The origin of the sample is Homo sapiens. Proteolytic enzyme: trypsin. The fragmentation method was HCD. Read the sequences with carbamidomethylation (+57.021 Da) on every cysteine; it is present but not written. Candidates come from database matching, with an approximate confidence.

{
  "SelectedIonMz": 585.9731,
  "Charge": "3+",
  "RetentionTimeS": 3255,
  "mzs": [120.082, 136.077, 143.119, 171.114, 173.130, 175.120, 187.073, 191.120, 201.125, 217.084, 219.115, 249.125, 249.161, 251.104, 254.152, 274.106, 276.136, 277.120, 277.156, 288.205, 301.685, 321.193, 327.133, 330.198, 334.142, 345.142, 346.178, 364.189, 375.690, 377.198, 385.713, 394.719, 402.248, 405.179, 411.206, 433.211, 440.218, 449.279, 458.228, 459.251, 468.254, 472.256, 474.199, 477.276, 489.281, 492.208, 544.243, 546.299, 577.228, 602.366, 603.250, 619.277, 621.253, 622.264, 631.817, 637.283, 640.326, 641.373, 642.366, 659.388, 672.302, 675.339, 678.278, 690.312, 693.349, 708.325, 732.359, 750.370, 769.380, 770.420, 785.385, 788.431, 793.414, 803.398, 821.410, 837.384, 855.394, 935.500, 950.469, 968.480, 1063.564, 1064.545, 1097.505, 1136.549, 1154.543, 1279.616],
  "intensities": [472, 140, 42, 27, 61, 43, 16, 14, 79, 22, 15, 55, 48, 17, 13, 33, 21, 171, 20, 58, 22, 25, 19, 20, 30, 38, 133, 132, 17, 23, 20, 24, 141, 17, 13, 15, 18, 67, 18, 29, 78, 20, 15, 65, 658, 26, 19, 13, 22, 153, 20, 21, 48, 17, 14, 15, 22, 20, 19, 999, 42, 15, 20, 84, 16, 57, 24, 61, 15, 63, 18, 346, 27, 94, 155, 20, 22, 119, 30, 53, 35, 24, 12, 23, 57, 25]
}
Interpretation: LSYISEGAFEGLSNLR
Match probability: 0.99
Explained intensity: 88% | Neutral mass: 1754.897 Da | Stretches of unproven order: L1-S2, S5-E6
Assigned peaks: 120.082 (Imm-F) | 136.077 (Imm-Y) | 143.119 (int GL-CO) | 171.114 (int GL) | 173.130 (a2) | 175.120 (y1) | 187.073 (int EG) | 191.120 (int AF-CO) | 201.125 (b2) | 217.084 (int SE) | 219.115 (int AF) | 249.125 (int FE-CO) | 249.161 (int YI-CO) | 251.104 (int SY) | 274.106 (int SEG) | 276.136 (int GAF) | 277.120 (int FE) | 277.156 (int YI) | 288.205 (y2) | 301.685 (y5++) | 321.193 (y6-H2O++) | 330.198 (y6++) | 334.142 (int FEG) | 345.142 (int SEGA) | 346.178 (b3-H2O) | 364.189 (b3) | 385.713 (y7-H2O++) | 394.719 (y7++) | 402.248 (y3) | 405.179 (int EGAF) | 449.279 (a4) | 459.251 (y8-H2O++) | 468.254 (y8++) | 472.256 (y4-NH3) | 477.276 (b4) | 489.281 (y4) | 546.299 (b5-H2O) | 602.366 (y5) | 640.326 (y12++) | 641.373 (y6-H2O) | 642.366 (y6-NH3) | 659.388 (y6) | 675.339 (b6-H2O) | 693.349 (b6) | 732.359 (b7-H2O) | 750.370 (b7) | 770.420 (y7-H2O) | 788.431 (y7) | 793.414 (a8) | 803.398 (b8-H2O) | 821.410 (b8) | 935.500 (y8) | 950.469 (b9-H2O) | 968.480 (b9) | 1063.564 (y10) | 1154.543 (b11)